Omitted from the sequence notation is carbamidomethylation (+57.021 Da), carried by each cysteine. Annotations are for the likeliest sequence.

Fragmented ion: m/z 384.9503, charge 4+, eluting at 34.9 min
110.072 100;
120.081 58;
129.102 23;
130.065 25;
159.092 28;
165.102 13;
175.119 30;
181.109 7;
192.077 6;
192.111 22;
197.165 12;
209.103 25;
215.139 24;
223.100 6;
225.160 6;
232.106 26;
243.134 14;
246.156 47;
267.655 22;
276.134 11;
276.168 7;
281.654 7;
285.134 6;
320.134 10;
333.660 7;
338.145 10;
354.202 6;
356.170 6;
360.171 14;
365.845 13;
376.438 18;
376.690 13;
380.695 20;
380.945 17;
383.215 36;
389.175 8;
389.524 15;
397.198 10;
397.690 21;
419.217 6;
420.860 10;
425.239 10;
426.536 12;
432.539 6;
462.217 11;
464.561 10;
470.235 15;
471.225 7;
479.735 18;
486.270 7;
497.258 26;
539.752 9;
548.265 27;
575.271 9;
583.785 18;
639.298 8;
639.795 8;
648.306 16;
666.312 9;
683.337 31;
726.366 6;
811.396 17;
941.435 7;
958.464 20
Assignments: 175.119 y1 +R, 246.156 y2 +A, 383.215 y3 +H, 192.111 y3^2, 497.258 y4 +N, 683.337 y5 +W, 811.396 y6 +Q, 958.464 y7 +F, 479.735 y7^2, 548.265 y8^2 +H, 365.845 y8^3, 583.785 y9^2 +A, 389.524 y9^3, 648.306 y10^2 +E, 432.539 y10^3, 470.235 y11^3 +L, 666.312 y5-NH3, 333.660 y5-NH3^2, 397.690 y6-NH3^2, 941.435 y7-NH3, 471.225 y7-NH3^2, 539.752 y8-NH3^2, 575.271 y9-NH3^2, 639.298 y10-H2O^2, 639.795 y10-NH3^2, 225.160 b2-NH3, 354.202 b3-NH3, 425.239 b4-NH3, 281.654 b5-NH3^2, 419.217 b7-NH3^2, 380.695 parent-NH3^4, 181.109 int. AH-CO, 209.103 int. AH, 215.139 int. LE-CO, 243.134 int. LE, 276.134 int. FQ, 285.134 int. HF, 320.134 int. EAH-H2O, 338.145 int. EAH, 356.170 int. AHF, 462.217 int. FQW, 110.072 Imm-H, 120.081 Imm-F, 159.092 Imm-W, 380.945 parent-NH3^4 13C
Proposed peptide: KLEAHFQWNHAR - 99%
Modified residues: none
Molecular formula: C70H101N23O17
Mass error: -1.6 ppm
Share of listed intensity explained: 77%
Bond coverage: 11 of 11
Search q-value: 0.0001
Measured neutral mass: 1535.772 Da

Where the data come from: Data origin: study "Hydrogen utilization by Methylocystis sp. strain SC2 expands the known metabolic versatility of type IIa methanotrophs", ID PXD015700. This one is from Methylocystis hydrogenophila. Sample details: strain: SC2; material: cells. The sample was digested using trypsin. MS/MS acquired on Q Exactive.